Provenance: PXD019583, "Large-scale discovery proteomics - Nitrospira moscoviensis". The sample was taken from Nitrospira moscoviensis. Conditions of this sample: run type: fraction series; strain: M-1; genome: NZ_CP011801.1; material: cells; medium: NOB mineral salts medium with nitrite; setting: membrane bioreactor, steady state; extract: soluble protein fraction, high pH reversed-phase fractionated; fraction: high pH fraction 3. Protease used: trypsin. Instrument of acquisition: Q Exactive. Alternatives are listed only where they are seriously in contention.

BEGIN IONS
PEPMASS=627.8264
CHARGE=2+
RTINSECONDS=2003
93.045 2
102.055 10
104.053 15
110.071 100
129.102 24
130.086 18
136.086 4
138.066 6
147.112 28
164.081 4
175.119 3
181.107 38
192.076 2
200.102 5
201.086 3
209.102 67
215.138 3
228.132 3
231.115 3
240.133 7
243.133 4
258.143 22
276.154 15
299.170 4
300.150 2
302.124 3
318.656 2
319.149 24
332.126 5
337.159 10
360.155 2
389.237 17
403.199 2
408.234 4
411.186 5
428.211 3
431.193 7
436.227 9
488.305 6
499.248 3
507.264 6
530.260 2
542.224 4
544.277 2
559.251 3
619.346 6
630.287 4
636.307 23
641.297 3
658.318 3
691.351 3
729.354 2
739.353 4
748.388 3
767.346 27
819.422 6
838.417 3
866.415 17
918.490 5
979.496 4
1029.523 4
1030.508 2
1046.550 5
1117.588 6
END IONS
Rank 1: HAQVAEMVLEK - high
Formula: C54H91N15O17S
Calculated monoisotopic mass: 1253.6438 Da
Intensity explained: 89%
Cleavages seen: 10 of 10
Taxon: Nitrospira moscoviensis
Precursor neutral mass: 1253.638 Da
Residues whose order the peaks leave open: none
What each peak is: 102.06 = imm. E, 104.05 = imm. M, 110.07 = imm. H, 129.10 = y1-H2O, 130.09 = y1-NH3, 147.11 = y1, 181.11 = a2, 200.10 = internal AQ, 201.09 = internal AE, 209.10 = b2, 215.14 = internal LE-CO, 228.13 = internal QV, 231.12 = internal MV, 243.13 = internal LE, 258.14 = y2-H2O, 276.15 = y2, 299.17 = internal AQV, 318.66 = b6++, 319.15 = b3-H2O, 332.13 = internal AEM, 337.16 = b3, 360.16 = internal EMV, 389.24 = y3, 408.23 = a4, 428.21 = internal QVAE, 431.19 = internal VAEM, 436.23 = b4, 488.31 = y4, 507.26 = b5, 619.35 = y5, 636.31 = b6, 739.35 = a7, 748.39 = y6, 767.35 = b7, 819.42 = y7, 838.42 = a8, 866.42 = b8, 918.49 = y8, 979.50 = b9, 1029.52 = y9-NH3, 1046.55 = y9, 1117.59 = y10